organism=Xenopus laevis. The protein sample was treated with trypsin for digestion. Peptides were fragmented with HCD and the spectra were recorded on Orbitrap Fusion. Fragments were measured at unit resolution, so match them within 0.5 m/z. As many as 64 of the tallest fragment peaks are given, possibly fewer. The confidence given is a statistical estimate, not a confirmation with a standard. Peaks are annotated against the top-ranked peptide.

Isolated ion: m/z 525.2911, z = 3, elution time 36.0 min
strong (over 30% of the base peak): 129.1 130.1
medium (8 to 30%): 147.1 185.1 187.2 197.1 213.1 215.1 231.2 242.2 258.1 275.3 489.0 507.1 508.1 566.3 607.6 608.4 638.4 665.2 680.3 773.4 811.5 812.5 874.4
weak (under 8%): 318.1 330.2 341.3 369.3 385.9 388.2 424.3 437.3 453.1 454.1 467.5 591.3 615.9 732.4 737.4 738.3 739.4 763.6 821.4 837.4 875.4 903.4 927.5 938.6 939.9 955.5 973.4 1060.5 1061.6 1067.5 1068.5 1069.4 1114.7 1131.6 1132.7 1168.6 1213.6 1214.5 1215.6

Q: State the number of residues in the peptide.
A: The peptide is 14 residues long.

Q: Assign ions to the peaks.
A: [(147.1, "y1"), (275.3, "y2"), (388.2, "y3"), (638.4, "y5"), (737.4, "y6"), (369.3, "y6^2"), (874.4, "y7"), (1060.5, "y9"), (1131.6, "y10"), (566.3, "y10^2"), (615.9, "y11^2"), (680.3, "y12^2"), (215.1, "b2"), (837.4, "b8"), (129.1, "y1-18"), (258.1, "y2-17"), (197.1, "b2-18"), (1168.6, "b11-18"), (187.2, "a2"), (875.4, "y7 13C"), (1061.6, "y9 13C")]

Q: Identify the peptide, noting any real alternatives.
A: LTEVASVHVYSIQK
How sure: 99%
Alternative assignments: nothing close

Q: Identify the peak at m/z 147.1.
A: The annotation at m/z 147.1 is y1, which stands for the last residue (K), charge 1+.